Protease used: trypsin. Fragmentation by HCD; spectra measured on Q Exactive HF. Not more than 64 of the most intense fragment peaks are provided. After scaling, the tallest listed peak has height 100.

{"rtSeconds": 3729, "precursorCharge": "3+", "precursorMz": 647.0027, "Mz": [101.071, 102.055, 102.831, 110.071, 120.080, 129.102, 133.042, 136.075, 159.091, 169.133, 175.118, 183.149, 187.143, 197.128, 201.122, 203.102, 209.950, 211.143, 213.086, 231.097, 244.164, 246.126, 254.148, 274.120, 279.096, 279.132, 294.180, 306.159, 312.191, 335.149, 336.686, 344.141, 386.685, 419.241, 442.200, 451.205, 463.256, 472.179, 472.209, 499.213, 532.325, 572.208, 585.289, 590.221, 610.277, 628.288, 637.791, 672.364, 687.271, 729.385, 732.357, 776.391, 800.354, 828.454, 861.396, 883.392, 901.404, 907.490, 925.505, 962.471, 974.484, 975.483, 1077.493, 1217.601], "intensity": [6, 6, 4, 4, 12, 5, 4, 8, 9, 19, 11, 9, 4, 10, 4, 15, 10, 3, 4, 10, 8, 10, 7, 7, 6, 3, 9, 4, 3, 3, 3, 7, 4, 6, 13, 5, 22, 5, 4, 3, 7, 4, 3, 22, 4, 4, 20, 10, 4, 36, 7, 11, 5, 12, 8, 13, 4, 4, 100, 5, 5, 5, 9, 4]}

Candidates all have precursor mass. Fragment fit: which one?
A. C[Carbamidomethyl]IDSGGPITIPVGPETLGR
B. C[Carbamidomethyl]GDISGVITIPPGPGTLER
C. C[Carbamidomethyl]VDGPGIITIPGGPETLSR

C[Carbamidomethyl]IDSGGPITIPVGPETLGR, labeled A.

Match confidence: confident, 99%
Peaks accounted for: y1 +R 175.118; y6 672.364; y6(2+) 336.686; y7 +G 729.385; y8 +V 828.454; y9 +P 925.505; y9(2+) 463.256; b2 +C[Carbamidomethyl]I 274.120; b6 590.221; b7 +P 687.271; b8 +I 800.354; b9 +T 901.404; y9-H2O 907.490; b6-H2O 572.208; b9-H2O 883.392; a1 133.042; a2 246.126; internal PV-CO 169.133; internal PI-CO 183.149; internal PV 197.128; internal ET-CO 203.102; internal PI 211.143; internal ET-H2O 213.086; internal ET 231.097; internal PVG 254.148; internal PIT-H2O 294.180; internal PIT 312.191; E immonium 102.055